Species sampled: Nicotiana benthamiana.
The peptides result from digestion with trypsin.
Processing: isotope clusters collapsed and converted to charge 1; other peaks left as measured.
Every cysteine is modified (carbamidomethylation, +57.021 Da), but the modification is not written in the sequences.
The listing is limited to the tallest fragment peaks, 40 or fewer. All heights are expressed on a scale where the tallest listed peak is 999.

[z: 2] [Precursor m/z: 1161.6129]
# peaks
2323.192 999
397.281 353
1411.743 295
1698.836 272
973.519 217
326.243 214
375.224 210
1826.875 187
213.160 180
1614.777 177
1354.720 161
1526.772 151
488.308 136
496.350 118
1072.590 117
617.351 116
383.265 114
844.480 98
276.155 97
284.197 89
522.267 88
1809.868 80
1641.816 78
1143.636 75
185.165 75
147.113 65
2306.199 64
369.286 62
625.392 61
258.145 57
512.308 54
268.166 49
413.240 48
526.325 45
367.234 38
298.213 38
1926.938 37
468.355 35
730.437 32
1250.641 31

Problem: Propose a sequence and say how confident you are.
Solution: VILAVEGNDGPNAVENLQ(deam)IVEK
Confidence in the match: confident
Close rivals: none close

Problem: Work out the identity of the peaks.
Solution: 147.11 = y1+; 185.17 = a2+; 213.16 = b2+; 258.15 = y2-H2O+; 276.16 = y2+; 284.20 = int(LAV); 298.21 = int(ILA); 326.24 = b3+; 369.29 = a4+; 375.22 = y3+; 397.28 = b4+; 413.24 = int(LAVE); 468.36 = a5+; 488.31 = y4+; 496.35 = b5+; 617.35 = y5+; 625.39 = b6+; 730.44 = y6+; 844.48 = y7+; 973.52 = y8+; 1072.59 = y9+; 1143.64 = y10+; 1250.64 = b13+; 1354.72 = y12+; 1411.74 = y13+; 1526.77 = y14+; 1826.88 = y17+

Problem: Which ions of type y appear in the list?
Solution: y1, y2, y3, y4, y5, y6, y7, y8, y9, y10, y12, y13, y14 and y17.

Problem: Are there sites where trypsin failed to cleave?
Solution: No site was missed.